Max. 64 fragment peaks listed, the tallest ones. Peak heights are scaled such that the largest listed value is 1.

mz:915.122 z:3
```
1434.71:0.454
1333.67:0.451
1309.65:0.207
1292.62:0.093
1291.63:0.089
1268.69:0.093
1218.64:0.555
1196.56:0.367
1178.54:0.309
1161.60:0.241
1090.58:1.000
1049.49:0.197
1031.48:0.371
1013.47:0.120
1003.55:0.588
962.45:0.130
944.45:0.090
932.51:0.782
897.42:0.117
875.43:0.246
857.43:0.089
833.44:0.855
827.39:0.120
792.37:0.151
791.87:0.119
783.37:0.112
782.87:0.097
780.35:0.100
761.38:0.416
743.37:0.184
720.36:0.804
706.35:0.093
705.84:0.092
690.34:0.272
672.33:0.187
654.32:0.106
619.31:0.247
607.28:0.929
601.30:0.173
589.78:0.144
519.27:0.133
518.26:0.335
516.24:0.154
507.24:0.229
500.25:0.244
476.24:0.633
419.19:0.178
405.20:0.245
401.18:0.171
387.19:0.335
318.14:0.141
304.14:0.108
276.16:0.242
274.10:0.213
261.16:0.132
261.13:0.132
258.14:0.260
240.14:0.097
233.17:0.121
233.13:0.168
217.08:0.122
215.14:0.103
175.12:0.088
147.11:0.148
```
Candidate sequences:
  PYGTVTAANSSFLTDGASAVLIMAEEK, probability 99%
Elemental formula: C120H191N29O42S
Monoisotopic mass: 2742.3422 Da
Backbone bonds with an ion: 25 of 26
Protein match: Trifunctional enzyme subunit beta, mitochondrial (HADHB, O46629)
Location: 300-326
Neutral mass: 2742.344 Da
Explained peaks: 147.11 is y1 | 215.14 is LT internal | 217.08 is TD internal | 233.13 is a2 | 258.14 is y2-H2O | 261.13 is b2 | 274.10 is TDG internal | 276.16 is y2 | 304.14 is y5^2 | 318.14 is b3 | 387.19 is y3-H2O | 401.18 is b4-H2O | 405.20 is y3 | 419.19 is b4 | 476.24 is y4 | 500.25 is b5-H2O | 518.26 is b5 | 601.30 is b6-H2O | 607.28 is y5 | 619.31 is b6 | 672.33 is b7-H2O | 690.34 is b7 | 720.36 is y6 | 743.37 is b8-H2O | 761.38 is b8 | 833.44 is y7 | 875.43 is b9 | 932.51 is y8 | 944.45 is b10-H2O | 962.45 is b10 | 1003.55 is y9 | 1031.48 is b11-H2O | 1049.49 is b11 | 1090.58 is y10 | 1161.60 is y11 | 1178.54 is b12-H2O | 1196.56 is b12 | 1218.64 is y12 | 1291.63 is b13-H2O | 1292.62 is b13-NH3 | 1309.65 is b13 | 1333.67 is y13 | 1434.71 is y14

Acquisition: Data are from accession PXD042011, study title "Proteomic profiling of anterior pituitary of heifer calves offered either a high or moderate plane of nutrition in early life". The biological material was derived from Bos taurus. Digestion of the proteins employed trypsin. Tandem mass spectra were obtained on Q Exactive HF by means of HCD fragmentation.